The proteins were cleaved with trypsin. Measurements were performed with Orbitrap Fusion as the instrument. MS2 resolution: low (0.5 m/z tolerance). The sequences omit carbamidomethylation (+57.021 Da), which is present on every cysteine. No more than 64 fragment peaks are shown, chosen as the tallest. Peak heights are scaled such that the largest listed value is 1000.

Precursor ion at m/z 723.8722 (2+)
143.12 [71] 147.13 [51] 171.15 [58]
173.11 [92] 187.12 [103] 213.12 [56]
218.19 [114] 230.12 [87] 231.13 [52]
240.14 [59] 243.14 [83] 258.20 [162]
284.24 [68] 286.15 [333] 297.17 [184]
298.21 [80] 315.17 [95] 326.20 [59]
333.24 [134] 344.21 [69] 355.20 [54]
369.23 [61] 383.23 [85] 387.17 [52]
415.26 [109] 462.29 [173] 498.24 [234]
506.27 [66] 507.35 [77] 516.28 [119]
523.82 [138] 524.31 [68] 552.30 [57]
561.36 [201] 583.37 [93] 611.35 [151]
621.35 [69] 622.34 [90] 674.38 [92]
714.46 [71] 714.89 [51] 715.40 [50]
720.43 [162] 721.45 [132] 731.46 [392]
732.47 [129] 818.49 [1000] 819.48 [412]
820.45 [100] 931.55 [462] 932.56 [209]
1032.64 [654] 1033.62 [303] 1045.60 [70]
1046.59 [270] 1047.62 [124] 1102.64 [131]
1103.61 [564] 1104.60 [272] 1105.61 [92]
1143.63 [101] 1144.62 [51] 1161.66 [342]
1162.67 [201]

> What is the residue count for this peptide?
Its length is 14 residues.

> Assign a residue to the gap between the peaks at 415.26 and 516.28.
Gap: 101.02 | Match: threonine (T) | Residue mass: 101.05

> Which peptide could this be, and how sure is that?
DGLETISGIVEDAK - 99%

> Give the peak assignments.
147.13 → y1
173.11 → b2
218.19 → y2
258.20 → a3
286.15 → b3
315.17 → y3-H2O
333.24 → y3
387.17 → a4
415.26 → b4
462.29 → y4
498.24 → b5-H2O
516.28 → b5
561.36 → y5
611.35 → b6-H2O
674.38 → y6
714.46 → y7-NH3
714.89 → precursor-H2O++
731.46 → y7
732.47 → y7 isotope
818.49 → y8
819.48 → y8 isotope
931.55 → y9
932.56 → y9 isotope
1032.64 → y10
1033.62 → y10 isotope
1143.63 → y11-H2O
1161.66 → y11
1162.67 → y11 isotope

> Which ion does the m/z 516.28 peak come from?
What appears at m/z 516.28 is b5, namely the first 5 residues (DGLET), charge 1+.

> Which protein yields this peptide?
Aldehyde dehydrogenase (Nmar_1608, A9A626), residues 287 to 300.

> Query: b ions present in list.
b2, b3, b4 and b5.

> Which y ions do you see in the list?
y1, y2, y3, y4, y5, y6, y7, y8, y9, y10 and y11.